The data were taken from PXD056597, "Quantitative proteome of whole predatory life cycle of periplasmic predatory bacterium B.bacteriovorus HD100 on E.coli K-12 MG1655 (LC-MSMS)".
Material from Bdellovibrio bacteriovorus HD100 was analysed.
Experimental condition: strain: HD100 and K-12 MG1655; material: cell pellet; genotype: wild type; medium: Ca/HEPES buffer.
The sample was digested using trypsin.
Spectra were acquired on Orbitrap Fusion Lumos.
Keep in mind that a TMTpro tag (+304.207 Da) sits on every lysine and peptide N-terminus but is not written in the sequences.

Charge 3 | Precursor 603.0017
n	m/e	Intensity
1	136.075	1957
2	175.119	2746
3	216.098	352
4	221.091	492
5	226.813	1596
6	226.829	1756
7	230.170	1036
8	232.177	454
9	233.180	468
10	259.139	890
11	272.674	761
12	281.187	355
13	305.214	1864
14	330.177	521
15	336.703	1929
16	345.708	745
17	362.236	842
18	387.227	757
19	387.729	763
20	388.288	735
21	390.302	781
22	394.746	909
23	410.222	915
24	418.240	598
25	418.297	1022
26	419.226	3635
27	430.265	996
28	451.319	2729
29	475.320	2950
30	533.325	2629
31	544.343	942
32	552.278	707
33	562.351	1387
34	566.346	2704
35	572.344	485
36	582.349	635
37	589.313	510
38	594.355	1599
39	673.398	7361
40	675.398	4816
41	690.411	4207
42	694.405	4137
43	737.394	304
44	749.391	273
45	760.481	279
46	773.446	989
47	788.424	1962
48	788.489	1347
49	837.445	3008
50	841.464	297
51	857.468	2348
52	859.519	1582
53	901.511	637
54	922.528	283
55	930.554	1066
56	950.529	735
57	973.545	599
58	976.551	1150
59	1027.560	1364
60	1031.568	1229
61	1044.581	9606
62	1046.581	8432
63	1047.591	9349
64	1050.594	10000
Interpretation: GISQM[+15.9949]IYGADK, 99%
Modifications: oxidation on M5; Theoretical neutral mass: 1805.9843 Da; Explained intensity: 25%; From protein: LysM domain-containing protein (Bd0063, Q6MRL4); Observed mass: 1805.983 Da; Order not fixed by the main ion series: G8-A9
What each peak is:
mz,ion
136.075,immonium Y
305.214,cleaved tag
362.236,b1
451.319,y1
475.320,b2
544.343,b3-H2O
562.351,b3
566.346,y2
690.411,b4
694.405,y4
773.446,b5-CH4SO
837.445,b5
857.468,y5
922.528,a6
950.529,b6
Another precursor seems to contribute: IDAAIAATR [z=2] - y1 175.119, y4 418.240, b2 533.325, y7 673.398, b4 675.398, y8 788.424, b6 859.519, b7 930.554